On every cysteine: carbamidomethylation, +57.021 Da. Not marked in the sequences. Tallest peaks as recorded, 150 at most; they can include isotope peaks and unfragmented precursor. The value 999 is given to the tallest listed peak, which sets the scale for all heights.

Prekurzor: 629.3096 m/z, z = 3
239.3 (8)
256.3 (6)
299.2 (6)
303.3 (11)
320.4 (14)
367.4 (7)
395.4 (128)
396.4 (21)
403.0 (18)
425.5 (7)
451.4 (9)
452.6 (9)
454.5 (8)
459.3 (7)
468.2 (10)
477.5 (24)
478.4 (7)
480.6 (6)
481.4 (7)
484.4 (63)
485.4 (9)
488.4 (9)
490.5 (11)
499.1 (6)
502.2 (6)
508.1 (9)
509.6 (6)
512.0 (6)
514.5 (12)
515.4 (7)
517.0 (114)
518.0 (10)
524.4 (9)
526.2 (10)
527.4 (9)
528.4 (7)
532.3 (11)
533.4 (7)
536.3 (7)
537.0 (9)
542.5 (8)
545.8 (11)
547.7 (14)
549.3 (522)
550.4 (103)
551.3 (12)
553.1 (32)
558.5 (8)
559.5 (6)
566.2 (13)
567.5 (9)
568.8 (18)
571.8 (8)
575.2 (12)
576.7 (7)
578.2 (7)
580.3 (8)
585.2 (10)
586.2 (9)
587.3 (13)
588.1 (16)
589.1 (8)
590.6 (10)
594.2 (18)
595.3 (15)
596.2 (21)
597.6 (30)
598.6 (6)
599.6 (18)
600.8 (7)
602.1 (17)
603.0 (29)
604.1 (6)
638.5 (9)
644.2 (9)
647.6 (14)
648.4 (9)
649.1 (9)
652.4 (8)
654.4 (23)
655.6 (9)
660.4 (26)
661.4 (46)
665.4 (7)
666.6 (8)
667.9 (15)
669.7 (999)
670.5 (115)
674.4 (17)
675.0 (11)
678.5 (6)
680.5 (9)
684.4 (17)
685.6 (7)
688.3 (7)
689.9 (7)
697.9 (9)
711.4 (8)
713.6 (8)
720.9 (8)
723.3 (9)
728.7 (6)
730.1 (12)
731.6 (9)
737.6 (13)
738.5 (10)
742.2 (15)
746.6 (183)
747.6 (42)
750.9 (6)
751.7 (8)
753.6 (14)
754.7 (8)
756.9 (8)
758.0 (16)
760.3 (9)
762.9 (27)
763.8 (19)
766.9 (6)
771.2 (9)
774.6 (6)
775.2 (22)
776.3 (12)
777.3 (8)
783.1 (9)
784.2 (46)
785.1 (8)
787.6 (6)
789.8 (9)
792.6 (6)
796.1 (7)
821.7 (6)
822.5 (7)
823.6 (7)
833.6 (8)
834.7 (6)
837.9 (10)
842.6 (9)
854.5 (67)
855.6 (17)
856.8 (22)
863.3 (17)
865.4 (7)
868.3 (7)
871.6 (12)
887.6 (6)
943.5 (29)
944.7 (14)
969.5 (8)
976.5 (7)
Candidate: YRGGDVRLDTVGSDGYR 0.99
Mods: none | Formula: C79H124N26O28 | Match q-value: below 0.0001 | Protein: Prostaglandin F2 receptor negative regulator (PTGFRN, F1MT41) | Taxon: Bos taurus | Observed mass: 1884.907 Da
What each peak is: 669.7 y12++, 549.3 b5, 746.6 b14++ or y14-H2O++, 395.4 y3, 517.0 b9++, 550.4 b5 isotope, 854.5 y8, 784.2 y15++, 597.6 y5, 660.4 y12-H2O++, 654.4 y6, 856.8 b16++, 396.4 y3 isotope, 855.6 y8 isotope, 655.6 y6 isotope, 598.6 y5 isotope

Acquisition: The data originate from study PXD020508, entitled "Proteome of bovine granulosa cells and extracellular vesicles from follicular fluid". Species sampled: Bos taurus. Proteolytic enzyme: trypsin. Run on LTQ Orbitrap Velos. Fragment masses are of low resolution, good to about 0.5 m/z.